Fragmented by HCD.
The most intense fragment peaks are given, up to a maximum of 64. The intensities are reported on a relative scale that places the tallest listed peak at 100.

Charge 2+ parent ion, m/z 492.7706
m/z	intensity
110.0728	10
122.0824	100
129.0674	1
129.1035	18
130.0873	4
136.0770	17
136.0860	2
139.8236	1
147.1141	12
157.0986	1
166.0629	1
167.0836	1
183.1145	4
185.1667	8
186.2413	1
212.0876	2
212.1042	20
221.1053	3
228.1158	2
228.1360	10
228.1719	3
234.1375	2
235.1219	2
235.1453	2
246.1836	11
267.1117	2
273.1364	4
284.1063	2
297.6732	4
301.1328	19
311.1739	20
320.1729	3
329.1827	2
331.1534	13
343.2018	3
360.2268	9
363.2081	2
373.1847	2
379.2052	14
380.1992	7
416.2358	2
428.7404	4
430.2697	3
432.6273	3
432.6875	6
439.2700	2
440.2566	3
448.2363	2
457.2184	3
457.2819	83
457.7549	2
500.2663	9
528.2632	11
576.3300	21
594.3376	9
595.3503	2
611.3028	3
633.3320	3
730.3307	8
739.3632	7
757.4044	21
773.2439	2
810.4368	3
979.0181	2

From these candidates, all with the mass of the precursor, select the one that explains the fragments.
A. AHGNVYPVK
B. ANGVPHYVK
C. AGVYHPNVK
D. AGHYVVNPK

The answer is C. b and y ions with a match: 3 for A, 3 for B, 13 for C and 5 for D.

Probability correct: 0.99
Annotation: 110.0728 is immonium H | 129.0674 is b2 | 129.1035 is y1-H2O | 130.0873 is y1-NH3 | 136.0770 is immonium Y | 147.1141 is y1 | 157.0986 is int(GV) | 212.1042 is int(PN) | 228.1360 is b3 | 228.1719 is y2-H2O | 235.1219 is int(HP) | 246.1836 is y2 | 273.1364 is int(YH-CO) | 297.6732 is y5²⁺ | 301.1328 is int(YH) | 311.1739 is int(PNV) | 343.2018 is y3-NH3 | 360.2268 is y3 | 373.1847 is b4-H2O | 379.2052 is y6²⁺ | 428.7404 is y7²⁺ | 439.2700 is y4-H2O | 440.2566 is y4-NH3 | 448.2363 is int(HPNV) | 457.2819 is y4 | 500.2663 is a5 | 528.2632 is b5 | 594.3376 is y5 | 739.3632 is b7 | 757.4044 is y6